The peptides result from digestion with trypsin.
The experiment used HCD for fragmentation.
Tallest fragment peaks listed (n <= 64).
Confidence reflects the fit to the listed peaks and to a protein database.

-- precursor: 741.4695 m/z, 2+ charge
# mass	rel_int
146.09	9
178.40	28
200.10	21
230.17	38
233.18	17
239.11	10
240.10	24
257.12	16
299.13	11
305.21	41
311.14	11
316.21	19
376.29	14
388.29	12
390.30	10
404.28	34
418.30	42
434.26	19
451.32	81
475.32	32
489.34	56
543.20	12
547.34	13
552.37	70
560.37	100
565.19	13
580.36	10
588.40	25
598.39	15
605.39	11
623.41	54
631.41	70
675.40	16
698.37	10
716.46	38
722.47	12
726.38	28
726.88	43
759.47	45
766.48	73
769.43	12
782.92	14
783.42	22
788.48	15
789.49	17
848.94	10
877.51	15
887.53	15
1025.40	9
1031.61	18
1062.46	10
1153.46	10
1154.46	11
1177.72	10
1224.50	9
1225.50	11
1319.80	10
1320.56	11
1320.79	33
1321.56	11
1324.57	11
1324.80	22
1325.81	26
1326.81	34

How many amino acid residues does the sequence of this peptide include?
8 amino acid residues.

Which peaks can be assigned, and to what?
451.32 → y1
598.39 → y2
766.48 → y4
404.28 → b1
475.32 → b2
588.40 → b3
716.46 → b4
1031.61 → b7
877.51 → y5-NH3
376.29 → a1
305.21 → whole tag

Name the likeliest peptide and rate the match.
(+304.21)-VAIQPAFK(+304.21)
Conf.: 99%

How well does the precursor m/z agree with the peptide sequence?
The error is -1.2 ppm relative to the theoretical m/z of 741.4704.